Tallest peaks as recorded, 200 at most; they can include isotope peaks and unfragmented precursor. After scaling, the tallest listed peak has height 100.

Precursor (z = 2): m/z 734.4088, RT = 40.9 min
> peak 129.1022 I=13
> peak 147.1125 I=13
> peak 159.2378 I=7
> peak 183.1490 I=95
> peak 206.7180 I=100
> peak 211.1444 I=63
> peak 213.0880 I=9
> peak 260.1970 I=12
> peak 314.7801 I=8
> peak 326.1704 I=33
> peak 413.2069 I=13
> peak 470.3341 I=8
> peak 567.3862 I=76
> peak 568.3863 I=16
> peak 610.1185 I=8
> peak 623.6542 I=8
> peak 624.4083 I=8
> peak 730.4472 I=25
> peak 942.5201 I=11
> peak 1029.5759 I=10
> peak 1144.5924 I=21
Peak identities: y1-H2O at 129.1022 | y1 at 147.1125 | a2 at 183.1490 | b2 at 211.1444 | int. PD at 213.0880 | y2 at 260.1970 | int. PID at 326.1704 | y4 at 470.3341 | y5 at 567.3862 | y5 isotope at 568.3863 | y6 at 730.4472 | y8 at 942.5201 | y9 at 1029.5759 | y10 at 1144.5924
Likeliest peptide: IPIDSPDYPPLLK (confidence 0.99)
Molecular formula: C70H110N14O20
Calculated mass: 1466.8021 Da
Precursor error: +0.7 ppm
Intensity explained: 73%
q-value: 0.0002
Taxon: Pyrococcus furiosus
Residues the ladder does not order: I1-P2, P6-D7, P10-L11

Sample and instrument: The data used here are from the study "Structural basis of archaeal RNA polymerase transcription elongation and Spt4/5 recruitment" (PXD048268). Species of origin: Pyrococcus furiosus. Conditions of this sample: strain: HisOnly; material: His-tag affinity eluate from cell lysate; genotype: plasmid expressing 6xHis-tag only; treatment: pulldown bait: His-tag only (control); time: 12 hours growth; medium: half-strength SME with yeast extract, peptone, pyruvate; setting: 95 °C, anaerobic. Digestion protease: trypsin. Recorded on Q Exactive HF.